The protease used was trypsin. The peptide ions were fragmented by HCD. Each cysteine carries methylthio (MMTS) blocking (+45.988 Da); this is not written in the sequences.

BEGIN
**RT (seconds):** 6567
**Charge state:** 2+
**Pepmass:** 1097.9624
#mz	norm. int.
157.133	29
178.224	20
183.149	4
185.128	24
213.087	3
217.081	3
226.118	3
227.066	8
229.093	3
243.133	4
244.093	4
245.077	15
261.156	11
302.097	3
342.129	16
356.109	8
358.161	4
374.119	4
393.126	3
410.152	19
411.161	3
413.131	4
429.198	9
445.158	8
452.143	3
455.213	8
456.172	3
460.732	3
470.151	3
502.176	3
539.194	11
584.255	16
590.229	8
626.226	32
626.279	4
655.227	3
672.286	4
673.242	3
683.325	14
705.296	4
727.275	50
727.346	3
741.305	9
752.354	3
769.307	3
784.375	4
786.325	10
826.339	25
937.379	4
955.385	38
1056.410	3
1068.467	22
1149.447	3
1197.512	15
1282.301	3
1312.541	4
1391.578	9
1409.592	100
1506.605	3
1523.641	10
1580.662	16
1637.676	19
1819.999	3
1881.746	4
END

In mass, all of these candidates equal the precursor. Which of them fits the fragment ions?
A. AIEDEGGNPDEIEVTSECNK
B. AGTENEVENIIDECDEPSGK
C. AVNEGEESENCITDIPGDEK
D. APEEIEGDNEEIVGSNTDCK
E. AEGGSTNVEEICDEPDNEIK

A

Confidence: 99%
Matched peaks:
1409.59 → y12
727.28 → y6
955.39 → y8
626.23 → y5
157.13 → a2
826.34 → y7
185.13 → b2
1068.47 → y9
1637.68 → y15
410.15 → y3
342.13 → int PDE
584.26 → int PDEIE
1580.66 → y14
1197.51 → y10
245.08 → int ED
683.33 → int PDEIEV
539.19 → y4
261.16 → y2
1523.64 → y13
786.33 → b8
429.20 → b4
1391.58 → y12-H2O
227.07 → int ED-H2O
455.21 → int PDEI
356.11 → int EDE-H2O
1312.54 → y11
374.12 → int EDE
672.29 → b7
244.09 → int EGG
937.38 → y8-H2O
1881.75 → y17
243.13 → int IE
705.30 → y12^2+
358.16 → int IED
213.09 → int PD
456.17 → int NPDE
393.13 → y3-NH3
229.09 → int GGN
302.10 → int DEG
1506.61 → y13-NH3
217.08 → int SE